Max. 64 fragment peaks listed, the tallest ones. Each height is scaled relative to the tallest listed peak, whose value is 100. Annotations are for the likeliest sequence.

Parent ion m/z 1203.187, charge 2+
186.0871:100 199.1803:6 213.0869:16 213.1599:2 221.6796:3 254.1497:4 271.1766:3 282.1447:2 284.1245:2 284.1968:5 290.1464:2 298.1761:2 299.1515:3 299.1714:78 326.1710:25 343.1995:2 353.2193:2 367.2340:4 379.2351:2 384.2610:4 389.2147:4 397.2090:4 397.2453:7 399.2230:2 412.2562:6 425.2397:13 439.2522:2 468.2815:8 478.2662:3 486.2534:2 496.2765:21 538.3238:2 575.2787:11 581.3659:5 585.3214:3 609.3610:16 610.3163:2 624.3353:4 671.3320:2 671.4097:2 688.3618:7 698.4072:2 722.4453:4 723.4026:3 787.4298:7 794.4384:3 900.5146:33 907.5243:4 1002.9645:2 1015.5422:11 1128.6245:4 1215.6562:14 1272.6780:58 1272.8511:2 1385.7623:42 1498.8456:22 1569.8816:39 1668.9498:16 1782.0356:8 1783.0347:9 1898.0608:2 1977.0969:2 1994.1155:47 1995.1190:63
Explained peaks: 290.1464 -> y2, 389.2147 -> y3, 575.2787 -> y5, 688.3618 -> y6, 787.4298 -> y7, 900.5146 -> y8, 1015.5422 -> y9, 1128.6245 -> y10, 1215.6562 -> y11, 1272.6780 -> y12, 1385.7623 -> y13, 1498.8456 -> y14, 1569.8816 -> y15, 1668.9498 -> y16, 1782.0356 -> y17, 1994.1155 -> y19, 186.0871 -> b2, 299.1714 -> b3, 412.2562 -> b4, 624.3353 -> b6, 907.5243 -> b9, 671.3320 -> y6-NH3, 1977.0969 -> y19-NH3, 282.1447 -> b3-NH3, 271.1766 -> a3, 384.2610 -> a4, 213.0869 -> PD internal, 213.1599 -> LV internal, 284.1968 -> LVA internal, 326.1710 -> IPD internal, 399.2230 -> DLVA internal, 425.2397 -> PDLV internal, 439.2522 -> LIPD internal, 496.2765 -> PDLVA internal, 609.3610 -> PDLVAI internal, 1783.0347 -> y17 iso1, 1995.1190 -> y19 iso1
Proposed peptide: GQLIPDLVAIIGSIDIVLGEVDR (very high)
Modifications: none | Formula: C108H185N27O34 | Calculated mass: 2404.3577 Da | Cleavages seen: 18 of 22 | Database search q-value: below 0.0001 | Taxon: Chlorobaculum tepidum | Measured neutral mass: 2404.359 Da | Residues the ladder does not order: G1-Q2, P5-D6, G19-E20, D22-R23

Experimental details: Sample origin: Chlorobaculum tepidum TLS. Sample details: material: whole cell lysate; time: 20 hours post incubation. The protease used was trypsin. Fragmentation: HCD.